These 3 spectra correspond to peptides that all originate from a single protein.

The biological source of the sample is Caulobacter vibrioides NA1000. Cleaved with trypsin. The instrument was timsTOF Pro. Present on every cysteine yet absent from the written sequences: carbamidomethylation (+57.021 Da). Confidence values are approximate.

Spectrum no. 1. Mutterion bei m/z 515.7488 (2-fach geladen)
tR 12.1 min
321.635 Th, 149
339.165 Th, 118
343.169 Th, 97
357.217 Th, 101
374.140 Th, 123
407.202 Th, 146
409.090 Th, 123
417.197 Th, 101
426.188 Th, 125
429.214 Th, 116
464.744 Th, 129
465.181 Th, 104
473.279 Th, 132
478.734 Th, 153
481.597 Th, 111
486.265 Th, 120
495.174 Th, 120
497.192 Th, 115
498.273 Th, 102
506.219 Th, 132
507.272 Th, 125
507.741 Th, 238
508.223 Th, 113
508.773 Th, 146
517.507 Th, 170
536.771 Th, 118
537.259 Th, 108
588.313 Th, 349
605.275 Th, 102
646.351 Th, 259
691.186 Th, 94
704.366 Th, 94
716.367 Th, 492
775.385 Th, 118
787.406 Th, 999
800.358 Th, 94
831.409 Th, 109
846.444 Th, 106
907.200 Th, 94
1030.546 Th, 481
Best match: DQAQDIANR (0.99)
Interpreted peaks: 473.279 [y4]; 588.313 [y5]; 716.367 [y6]; 787.406 [y7]; 343.169 [y3-NH3]

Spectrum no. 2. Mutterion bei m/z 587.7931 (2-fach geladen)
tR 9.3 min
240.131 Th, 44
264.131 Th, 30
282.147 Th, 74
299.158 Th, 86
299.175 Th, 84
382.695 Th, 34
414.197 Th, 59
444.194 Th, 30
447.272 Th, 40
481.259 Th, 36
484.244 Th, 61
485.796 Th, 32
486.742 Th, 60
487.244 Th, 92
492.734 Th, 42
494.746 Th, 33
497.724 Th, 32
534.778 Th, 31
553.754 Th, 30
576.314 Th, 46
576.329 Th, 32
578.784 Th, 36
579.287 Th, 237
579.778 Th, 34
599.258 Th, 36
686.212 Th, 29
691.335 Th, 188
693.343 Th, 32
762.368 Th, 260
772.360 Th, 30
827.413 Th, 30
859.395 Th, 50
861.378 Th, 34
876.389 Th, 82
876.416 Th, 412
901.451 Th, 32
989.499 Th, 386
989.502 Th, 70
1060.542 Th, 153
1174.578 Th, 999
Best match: NALNADEGKSR (0.99)
Interpreted peaks: 447.272 [y4]; 576.314 [y5]; 691.335 [y6]; 762.368 [y7]; 876.416 [y8]; 989.502 [y9]; 1060.542 [y10]; 299.175 [b3]; 484.244 [b5]; 859.395 [y8-NH3]; 486.742 [y9-NH3++]; 282.147 [b3-NH3]; 578.784 [precursor-H2O++]; 579.287 [precursor-NH3++]; 1174.578 [precursor]; 414.197 [int(LNAD)]

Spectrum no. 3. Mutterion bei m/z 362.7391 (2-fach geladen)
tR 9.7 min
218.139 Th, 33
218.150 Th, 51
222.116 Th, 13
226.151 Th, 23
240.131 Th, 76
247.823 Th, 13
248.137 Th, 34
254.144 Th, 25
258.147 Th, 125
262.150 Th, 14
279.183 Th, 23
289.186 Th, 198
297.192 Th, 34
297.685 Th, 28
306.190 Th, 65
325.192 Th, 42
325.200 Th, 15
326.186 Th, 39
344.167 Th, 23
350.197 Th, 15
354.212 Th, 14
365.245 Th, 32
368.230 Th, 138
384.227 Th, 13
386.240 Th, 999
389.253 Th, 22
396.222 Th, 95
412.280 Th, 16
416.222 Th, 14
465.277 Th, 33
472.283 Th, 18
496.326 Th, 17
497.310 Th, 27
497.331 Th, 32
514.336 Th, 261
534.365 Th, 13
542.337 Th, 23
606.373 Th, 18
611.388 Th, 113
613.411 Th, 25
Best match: LPKPAAK (0.99)
Interpreted peaks: 218.150 [y2]; 289.186 [y3]; 386.240 [y4]; 514.336 [y5]; 611.388 [y6]; 368.230 [y4-H2O]; 497.310 [y5-NH3]; 297.685 [y6-NH3++]; 297.192 [int(KPA)]

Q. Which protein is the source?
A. Carboxy-terminal processing protease (CCNA_03548, A0A0H3CF90).

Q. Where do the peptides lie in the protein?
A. DQAQDIANR (367-375), NALNADEGKSR (385-395), LPKPAAK (436-442).

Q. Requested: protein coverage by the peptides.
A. The peptides cover 27 of the 464 residues, i.e. 6%.